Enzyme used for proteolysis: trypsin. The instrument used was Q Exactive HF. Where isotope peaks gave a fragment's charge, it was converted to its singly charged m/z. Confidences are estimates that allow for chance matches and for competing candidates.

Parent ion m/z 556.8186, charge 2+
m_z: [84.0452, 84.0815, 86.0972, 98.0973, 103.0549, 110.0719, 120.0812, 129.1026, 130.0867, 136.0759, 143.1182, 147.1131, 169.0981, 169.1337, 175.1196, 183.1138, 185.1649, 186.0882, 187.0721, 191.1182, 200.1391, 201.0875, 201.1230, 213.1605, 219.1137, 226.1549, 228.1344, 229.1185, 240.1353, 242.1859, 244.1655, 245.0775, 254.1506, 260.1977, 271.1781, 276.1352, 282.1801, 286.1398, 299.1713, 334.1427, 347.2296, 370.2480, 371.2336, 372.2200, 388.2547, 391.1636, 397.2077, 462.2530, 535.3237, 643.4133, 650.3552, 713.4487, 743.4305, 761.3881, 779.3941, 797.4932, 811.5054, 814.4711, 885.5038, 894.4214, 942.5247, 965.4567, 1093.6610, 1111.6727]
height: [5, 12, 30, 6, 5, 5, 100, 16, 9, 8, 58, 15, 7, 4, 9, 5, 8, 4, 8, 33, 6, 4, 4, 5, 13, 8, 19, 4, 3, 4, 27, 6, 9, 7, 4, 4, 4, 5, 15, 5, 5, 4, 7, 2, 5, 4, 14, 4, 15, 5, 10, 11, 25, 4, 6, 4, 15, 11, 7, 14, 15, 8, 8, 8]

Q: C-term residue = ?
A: That is lysine (K).

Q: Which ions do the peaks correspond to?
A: y1 +K = 147.1131 | y3 +LS = 347.2296 | y4 +D = 462.2530 | y7 +PAL = 743.4305 | y7++ = 372.2200 | y8 +A = 814.4711 | y9 +A = 885.5038 | y10 +G = 942.5247 | b2 +(cam)-LG = 228.1344 | b3 +A = 299.1713 | y1-H2O = 129.1026 | y1-NH3 = 130.0867 | a1 = 143.1182 | a2 = 200.1391 | a3 = 271.1781 | int. AAP = 240.1353 | int. PAL = 282.1801 | int. PALD = 397.2077 | imm(K-NH3) = 84.0815 | imm(L/I) = 86.0972

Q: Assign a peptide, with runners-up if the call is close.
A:
- (cam)-LGAAPALDLSK, good

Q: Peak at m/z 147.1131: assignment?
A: The m/z 147.1131 peak is y1, meaning the last residue (K), charge 1+.